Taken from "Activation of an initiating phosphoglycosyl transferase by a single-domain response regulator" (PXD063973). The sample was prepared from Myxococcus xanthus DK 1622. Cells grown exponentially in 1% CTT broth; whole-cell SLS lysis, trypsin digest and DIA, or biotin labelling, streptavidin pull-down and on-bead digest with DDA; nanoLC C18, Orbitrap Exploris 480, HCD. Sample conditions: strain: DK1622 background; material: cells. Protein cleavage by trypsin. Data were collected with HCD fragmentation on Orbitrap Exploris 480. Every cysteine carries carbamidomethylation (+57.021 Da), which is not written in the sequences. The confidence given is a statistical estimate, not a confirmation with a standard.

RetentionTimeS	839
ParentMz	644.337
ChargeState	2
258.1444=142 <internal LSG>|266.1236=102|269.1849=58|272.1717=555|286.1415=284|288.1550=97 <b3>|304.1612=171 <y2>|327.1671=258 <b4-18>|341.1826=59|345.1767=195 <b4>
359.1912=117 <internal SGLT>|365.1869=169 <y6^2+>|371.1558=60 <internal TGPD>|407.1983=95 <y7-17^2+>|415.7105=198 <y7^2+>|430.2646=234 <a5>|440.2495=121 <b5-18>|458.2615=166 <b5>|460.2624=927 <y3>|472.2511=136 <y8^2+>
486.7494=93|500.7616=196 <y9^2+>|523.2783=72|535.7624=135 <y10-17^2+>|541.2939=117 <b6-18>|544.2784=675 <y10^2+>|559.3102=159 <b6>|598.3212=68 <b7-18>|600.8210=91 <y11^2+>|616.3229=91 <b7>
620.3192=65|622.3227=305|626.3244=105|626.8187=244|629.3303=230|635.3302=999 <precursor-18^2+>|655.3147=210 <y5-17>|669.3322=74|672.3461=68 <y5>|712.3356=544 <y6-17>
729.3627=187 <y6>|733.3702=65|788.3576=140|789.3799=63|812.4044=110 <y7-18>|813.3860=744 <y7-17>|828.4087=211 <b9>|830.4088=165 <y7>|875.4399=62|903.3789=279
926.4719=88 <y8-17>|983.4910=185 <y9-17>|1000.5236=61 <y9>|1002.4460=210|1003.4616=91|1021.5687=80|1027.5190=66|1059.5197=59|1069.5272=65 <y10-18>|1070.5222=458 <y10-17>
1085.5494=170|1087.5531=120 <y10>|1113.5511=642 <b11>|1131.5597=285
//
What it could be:
1. SLSGLTGPDRER (confident)
Mods: none
Chemical formula: C52H90N18O20
Backbone bonds with an ion: 10 of 11
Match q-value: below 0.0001
Taxon: Myxococcus xanthus